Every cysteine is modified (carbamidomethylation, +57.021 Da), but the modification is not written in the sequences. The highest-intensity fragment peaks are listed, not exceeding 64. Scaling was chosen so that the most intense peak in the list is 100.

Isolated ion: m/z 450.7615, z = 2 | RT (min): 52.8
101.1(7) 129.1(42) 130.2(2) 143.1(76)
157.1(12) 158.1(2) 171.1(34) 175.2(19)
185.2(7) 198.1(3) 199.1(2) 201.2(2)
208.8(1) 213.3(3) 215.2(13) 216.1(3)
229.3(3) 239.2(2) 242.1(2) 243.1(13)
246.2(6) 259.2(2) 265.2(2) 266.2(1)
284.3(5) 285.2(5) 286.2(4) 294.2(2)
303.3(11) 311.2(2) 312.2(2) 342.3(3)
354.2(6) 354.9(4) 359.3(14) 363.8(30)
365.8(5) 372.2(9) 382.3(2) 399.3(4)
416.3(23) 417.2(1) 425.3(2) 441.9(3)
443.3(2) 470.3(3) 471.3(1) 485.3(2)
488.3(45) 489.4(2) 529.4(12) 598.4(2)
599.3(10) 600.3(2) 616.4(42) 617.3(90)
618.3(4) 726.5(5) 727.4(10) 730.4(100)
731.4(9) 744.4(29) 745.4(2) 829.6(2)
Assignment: AVIEELAR (confident)
Modified residues: none
Molecular formula: C39H69N11O13
Precursor mass error: +0.9 ppm
Peak labels:
101.1(7)[n/a] 129.1(42)[n/a] 130.2(2)[n/a] 143.1(76)[a2]
157.1(12)[y1-H2O] 158.1(2)[n/a] 171.1(34)[b2] 175.2(19)[y1]
185.2(7)[n/a] 198.1(3)[n/a] 199.1(2)[n/a] 201.2(2)[n/a]
208.8(1)[n/a] 213.3(3)[n/a] 215.2(13)[n/a] 216.1(3)[n/a]
229.3(3)[n/a] 239.2(2)[n/a] 242.1(2)[n/a] 243.1(13)[n/a]
246.2(6)[y2] 259.2(2)[n/a] 265.2(2)[n/a] 266.2(1)[n/a]
284.3(5)[b3] 285.2(5)[n/a] 286.2(4)[n/a] 294.2(2)[n/a]
303.3(11)[n/a] 311.2(2)[n/a] 312.2(2)[n/a] 342.3(3)[y3-NH3]
354.2(6)[n/a] 354.9(4)[n/a] 359.3(14)[y3] 363.8(30)[n/a]
365.8(5)[y6²⁺] 372.2(9)[n/a] 382.3(2)[n/a] 399.3(4)[n/a]
416.3(23)[n/a] 417.2(1)[n/a] 425.3(2)[n/a] 441.9(3)[prec-H2O²⁺]
443.3(2)[n/a] 470.3(3)[y4-H2O] 471.3(1)[n/a] 485.3(2)[n/a]
488.3(45)[y4] 489.4(2)[y4+i] 529.4(12)[n/a] 598.4(2)[n/a]
599.3(10)[y5-H2O] 600.3(2)[n/a] 616.4(42)[n/a] 617.3(90)[y5]
618.3(4)[y5+i] 726.5(5)[b7] 727.4(10)[n/a] 730.4(100)[y6]
731.4(9)[y6+i] 744.4(29)[n/a] 745.4(2)[n/a] 829.6(2)[y7]

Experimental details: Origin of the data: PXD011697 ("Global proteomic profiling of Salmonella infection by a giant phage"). The analysed material came from Salmonella phage SPN3US. Sample details: material: cells; medium: M9CA medium with glucose. Proteins were cut into peptides with trypsin. Acquisition instrument: Orbitrap Fusion Lumos. Fragments were measured at unit resolution, so match them within 0.5 m/z.